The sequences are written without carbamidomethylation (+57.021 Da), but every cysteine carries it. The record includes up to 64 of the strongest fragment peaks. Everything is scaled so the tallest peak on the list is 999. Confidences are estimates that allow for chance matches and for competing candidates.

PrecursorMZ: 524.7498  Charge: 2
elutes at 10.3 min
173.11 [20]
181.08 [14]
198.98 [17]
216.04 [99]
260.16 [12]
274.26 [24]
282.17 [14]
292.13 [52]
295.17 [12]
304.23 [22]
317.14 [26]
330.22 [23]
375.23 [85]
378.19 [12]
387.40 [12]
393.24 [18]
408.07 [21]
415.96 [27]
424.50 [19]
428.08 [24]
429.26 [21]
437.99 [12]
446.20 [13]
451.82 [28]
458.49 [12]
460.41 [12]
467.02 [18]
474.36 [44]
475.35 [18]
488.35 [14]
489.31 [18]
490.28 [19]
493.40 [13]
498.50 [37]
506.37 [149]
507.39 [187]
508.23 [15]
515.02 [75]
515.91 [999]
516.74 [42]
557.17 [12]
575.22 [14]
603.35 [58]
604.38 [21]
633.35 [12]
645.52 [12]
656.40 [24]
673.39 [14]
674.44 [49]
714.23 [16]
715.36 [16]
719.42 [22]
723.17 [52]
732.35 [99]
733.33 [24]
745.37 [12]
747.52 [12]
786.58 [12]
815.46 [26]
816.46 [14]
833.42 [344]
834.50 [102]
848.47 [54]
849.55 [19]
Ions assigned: parent-18^2+ (515.91); y7 (833.42); y7 13C (834.50); y6 (732.35); b2 (216.04); y3 (375.23); y5 (603.35); b6 (674.44); y4 (474.36); y7-18 (815.46); b3 (317.14); y6 13C (733.33); b6-18 (656.40); y2 (304.23); y5 13C (604.38); y4 13C (475.35); y7-18 13C (816.46)
Match: SQTEEVAER
Estimated confidence: high
Modified residues: none | Calculated monoisotopic mass: 1047.4833 Da | Precursor error: +1.7 ppm | Explained intensity: 62% | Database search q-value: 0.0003 | Protein: Surfactin synthase thioesterase subunit (srfAD, Q08788) | Position in protein: 221-229 | Measured neutral mass: 1047.485 Da | Peptide ends: one end was not made by the enzyme | Order not shown by the fragments: S1-Q2, E8-R9

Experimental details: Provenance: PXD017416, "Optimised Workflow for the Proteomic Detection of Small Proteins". Source species: Bacillus subtilis subsp. subtilis str. 168. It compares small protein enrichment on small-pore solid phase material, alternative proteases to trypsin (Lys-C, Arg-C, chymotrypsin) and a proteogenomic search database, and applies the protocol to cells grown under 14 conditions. Cleaved with trypsin. Fragmentation technique: CID. The fragment scans are low resolution (about ±0.5 m/z).